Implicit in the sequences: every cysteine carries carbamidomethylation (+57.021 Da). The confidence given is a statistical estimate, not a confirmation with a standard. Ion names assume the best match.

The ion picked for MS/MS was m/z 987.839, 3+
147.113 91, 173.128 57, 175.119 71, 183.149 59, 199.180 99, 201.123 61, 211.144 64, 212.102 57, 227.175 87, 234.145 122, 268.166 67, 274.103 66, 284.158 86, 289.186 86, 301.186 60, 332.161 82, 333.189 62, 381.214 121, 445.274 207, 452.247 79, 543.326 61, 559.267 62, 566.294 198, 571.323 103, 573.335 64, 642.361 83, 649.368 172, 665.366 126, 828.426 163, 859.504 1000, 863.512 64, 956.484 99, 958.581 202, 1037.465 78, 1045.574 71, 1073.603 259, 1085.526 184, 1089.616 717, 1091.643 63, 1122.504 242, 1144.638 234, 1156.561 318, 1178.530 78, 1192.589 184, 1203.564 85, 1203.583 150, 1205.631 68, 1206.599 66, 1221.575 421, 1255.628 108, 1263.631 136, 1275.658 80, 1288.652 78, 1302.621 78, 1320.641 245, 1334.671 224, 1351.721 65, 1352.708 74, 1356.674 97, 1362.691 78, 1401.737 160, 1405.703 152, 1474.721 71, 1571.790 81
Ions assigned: y_1 at 147.113; y_2 at 234.145; y_3 at 381.214; y_4 at 452.247; y_5 at 566.294; y_6 at 665.366; y_6++ at 333.189; y_7 at 828.426; y_8 at 956.484; y_9 at 1085.526; y_10 at 1156.561; y_11 at 1255.628; y_12 at 1356.674; b_2 at 227.175; b_12 at 1192.589; b_13 at 1263.631; b_14 at 1334.671; b_15 at 1405.703; b_16-H2O at 1474.721; a_2 at 199.180
Sequence: ILASALAQHN[+0.9840]GDAAASLTVAEQYVNAFSK (fairly confident, 95%)
PTMs: deamidation on N10
Formula: C130H205N35O44
Theoretical neutral mass: 2960.4880 Da
Explained intensity: 30%
Measured neutral mass: 2960.495 Da
Order not shown by the fragments: A3-D12, S16-L17

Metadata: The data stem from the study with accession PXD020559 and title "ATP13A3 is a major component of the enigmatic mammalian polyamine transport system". The sample was taken from Cricetulus griseus. Experimental condition: strain: CHO cells; material: cells; extract: membrane fraction. Proteins were cut into peptides with trypsin. Instrument: Q Exactive HF. These are deconvoluted peaks, so an ion of higher charge, the precursor included, can appear at its 1+ m/z.